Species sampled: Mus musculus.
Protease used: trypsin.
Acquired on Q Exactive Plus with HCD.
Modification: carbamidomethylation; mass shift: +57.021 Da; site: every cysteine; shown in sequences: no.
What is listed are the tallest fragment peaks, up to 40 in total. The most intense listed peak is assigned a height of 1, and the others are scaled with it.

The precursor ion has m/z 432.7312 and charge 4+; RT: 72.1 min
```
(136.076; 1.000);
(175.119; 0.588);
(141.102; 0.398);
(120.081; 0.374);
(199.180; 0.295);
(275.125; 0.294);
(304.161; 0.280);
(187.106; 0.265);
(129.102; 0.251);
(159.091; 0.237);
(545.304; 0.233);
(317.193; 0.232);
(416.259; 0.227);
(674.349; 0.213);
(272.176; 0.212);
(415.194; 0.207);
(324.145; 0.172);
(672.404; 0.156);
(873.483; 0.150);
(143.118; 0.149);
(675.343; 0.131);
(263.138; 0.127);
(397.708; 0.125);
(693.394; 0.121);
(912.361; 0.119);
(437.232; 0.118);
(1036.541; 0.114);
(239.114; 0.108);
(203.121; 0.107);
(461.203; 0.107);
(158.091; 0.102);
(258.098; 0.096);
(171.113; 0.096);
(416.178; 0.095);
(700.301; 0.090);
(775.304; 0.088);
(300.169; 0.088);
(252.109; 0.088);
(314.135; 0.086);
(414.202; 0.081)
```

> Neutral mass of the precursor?
Mass (neutral) 1726.896 Da, computed as (m/z − 1.00728) × 4.

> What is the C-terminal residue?
Arginine, i.e. R.

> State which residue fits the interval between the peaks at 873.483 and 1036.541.
Observed difference: 163.058. Matching residue: tyrosine (Y). Residue mass: 163.063.

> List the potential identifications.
{"LIDVNHYAKEEVAAR": "99%"}

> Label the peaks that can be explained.
136.076: imm Y
143.118: internal-VA-CO
158.091: y1-NH3
171.113: internal-VA
175.119: y1
199.180: a2
252.109: internal-NH
300.169: y3-NH3
317.193: y3
416.259: y4
545.304: y5
674.349: y6
675.343: b6-NH3
873.483: y8
1036.541: y9